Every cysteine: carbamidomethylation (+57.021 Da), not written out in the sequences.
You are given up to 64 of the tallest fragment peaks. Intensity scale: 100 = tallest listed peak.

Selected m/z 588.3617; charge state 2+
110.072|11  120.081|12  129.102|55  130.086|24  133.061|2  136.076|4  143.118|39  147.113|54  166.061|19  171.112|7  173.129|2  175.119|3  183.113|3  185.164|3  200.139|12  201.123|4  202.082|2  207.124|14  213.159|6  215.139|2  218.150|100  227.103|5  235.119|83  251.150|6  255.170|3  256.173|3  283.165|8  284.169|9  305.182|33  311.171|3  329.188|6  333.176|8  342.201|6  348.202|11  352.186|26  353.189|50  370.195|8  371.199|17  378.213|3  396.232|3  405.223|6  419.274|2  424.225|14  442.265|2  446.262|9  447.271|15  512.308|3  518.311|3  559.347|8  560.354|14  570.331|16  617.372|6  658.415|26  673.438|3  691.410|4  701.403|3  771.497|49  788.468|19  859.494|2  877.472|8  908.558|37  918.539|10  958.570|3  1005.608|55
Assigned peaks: 147.113: y_1 | 218.150: y_2 | 333.176: y_3 | 446.262: y_4 | 559.347: y_5 | 658.415: y_6 | 771.497: y_7 | 908.558: y_8 | 1005.608: y_9 | 171.112: b_2 | 405.223: b_4 | 518.311: b_5 | 617.372: b_6 | 958.570: b_9 | 129.102: y_1-H2O | 130.086: y_1-NH3 | 200.139: y_2-H2O | 201.123: y_2-NH3 | 143.118: a_2 | 185.164: int LV-CO | 207.124: int PH-CO | 213.159: int LV | 235.119: int PH | 251.150: int HL | 342.201: int ILD | 348.202: int IPH | 447.271: int PHLV | 560.354: int PHLVI | 673.438: int PHLVIL | 110.072: Imm-H
Potential peptides:
1. GIPHLVILDAK (99%)
Molecular formula: C55H94N14O14
Calculated monoisotopic mass: 1174.7074 Da
Cleavages seen: 9 of 10
Measured neutral mass: 1174.709 Da
Order not fixed by the main ion series: G1-I2

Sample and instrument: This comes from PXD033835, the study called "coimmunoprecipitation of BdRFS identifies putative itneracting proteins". Species of origin: Brachypodium distachyon. Co-IP eluates run briefly on 12.5% SDS-PAGE, excised as single band, reduced, alkylated, in-gel trypsin digested; nanoLC on C18 PepMap 25 cm, 30 min gradient; Q Exactive HF-X top-15 DDA with HCD. Sample conditions: material: leaf; health: healthy; extract: co-immunoprecipitation eluate, in-gel trypsin digest. Digestion protease: trypsin. Note that fragments of known charge are reported as if singly charged.